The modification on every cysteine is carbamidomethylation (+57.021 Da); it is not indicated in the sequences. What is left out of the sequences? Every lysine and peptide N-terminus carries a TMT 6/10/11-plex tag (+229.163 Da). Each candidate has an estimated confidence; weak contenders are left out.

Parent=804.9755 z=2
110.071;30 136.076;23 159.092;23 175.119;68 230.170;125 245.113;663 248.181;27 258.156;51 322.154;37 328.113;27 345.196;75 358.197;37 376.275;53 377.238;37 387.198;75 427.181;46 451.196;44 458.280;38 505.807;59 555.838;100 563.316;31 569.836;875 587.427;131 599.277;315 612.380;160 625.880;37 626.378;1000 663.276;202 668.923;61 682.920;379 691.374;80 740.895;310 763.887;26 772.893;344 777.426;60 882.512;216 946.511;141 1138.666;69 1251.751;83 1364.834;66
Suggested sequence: KPYYQIIPE
Chance of being right: 0.99
Modified residues: only the fixed ones
Molecular formula: C72[13C]8H123N13[15N]2O19
Monoisotopic mass: 1607.9329 Da
Bonds covered: 5 of 8
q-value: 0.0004
From protein: Adenylyl-sulfate reductase subunit alpha (DQK91_00230, A0A6P1ZPA3)
Position in protein: 656-664
Species: Oceanidesulfovibrio marinus
Residues the ladder does not order: P2-Y4, P8-E9
Matched peaks: 136.076 = immonium Y; 230.170 = intact tag; 245.113 = y_2; 358.197 = y_3; 505.807 = b_4 2+; 569.836 = b_5 2+; 587.427 = b_1; 626.378 = b_6 2+; 682.920 = b_7 2+; 1138.666 = b_5; 1251.751 = b_6; 1364.834 = b_7

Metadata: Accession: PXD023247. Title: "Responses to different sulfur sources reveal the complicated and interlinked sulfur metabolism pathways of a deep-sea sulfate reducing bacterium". This sample is of Oceanidesulfovibrio marinus origin. The sample: run type: fraction series; strain: CS1; material: cells. Proteolysis: trypsin. Spectra were recorded on Q Exactive Plus using HCD fragmentation.